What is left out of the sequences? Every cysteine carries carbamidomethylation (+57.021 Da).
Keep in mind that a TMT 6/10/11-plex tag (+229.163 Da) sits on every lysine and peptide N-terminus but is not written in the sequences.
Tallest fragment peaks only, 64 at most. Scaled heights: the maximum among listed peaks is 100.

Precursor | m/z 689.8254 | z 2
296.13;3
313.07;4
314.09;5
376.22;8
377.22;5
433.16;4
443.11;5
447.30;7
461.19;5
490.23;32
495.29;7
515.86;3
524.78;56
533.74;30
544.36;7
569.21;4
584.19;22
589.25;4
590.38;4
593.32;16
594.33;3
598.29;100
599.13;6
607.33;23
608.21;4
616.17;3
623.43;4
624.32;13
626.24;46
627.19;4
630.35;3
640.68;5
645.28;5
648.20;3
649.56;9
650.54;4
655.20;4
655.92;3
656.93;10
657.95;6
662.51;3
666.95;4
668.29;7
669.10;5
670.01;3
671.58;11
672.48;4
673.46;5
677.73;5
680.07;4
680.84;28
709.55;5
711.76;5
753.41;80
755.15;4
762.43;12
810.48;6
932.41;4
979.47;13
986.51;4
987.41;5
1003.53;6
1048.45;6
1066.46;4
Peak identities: 313.07 [y2], 490.23 [b6(2+)], 495.29 [b2], 533.74 [b7(2+)], 607.33 [b3-17], 624.32 [b3], 626.24 [y5], 627.19 [y5 iso1], 680.84 [precursor-18(2+)], 753.41 [b4], 979.47 [b6], 1048.45 [b7-18], 1066.46 [b7]
Best hit: QHEEPESFF, probability 0.99
Error: -3.0 ppm
Intensity explained: 40%
Cleavages seen: 5 of 8
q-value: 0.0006
Neutral mass: 1377.636 Da
Specificity: one end was not made by the enzyme
Order not shown by the fragments: Q1-H2, P5-E6

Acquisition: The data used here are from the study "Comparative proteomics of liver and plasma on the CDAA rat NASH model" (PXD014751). The material is from Rattus norvegicus. Sample conditions: strain: Han Wistar (RjHan:WI); time: 12 weeks on diet; diet: CDAA and CSAA animals mixed in one TMT plex. Peptides were generated by digestion with trypsin. Spectra were recorded on Orbitrap Fusion Lumos using CID fragmentation. MS2 resolution: low (0.5 m/z tolerance).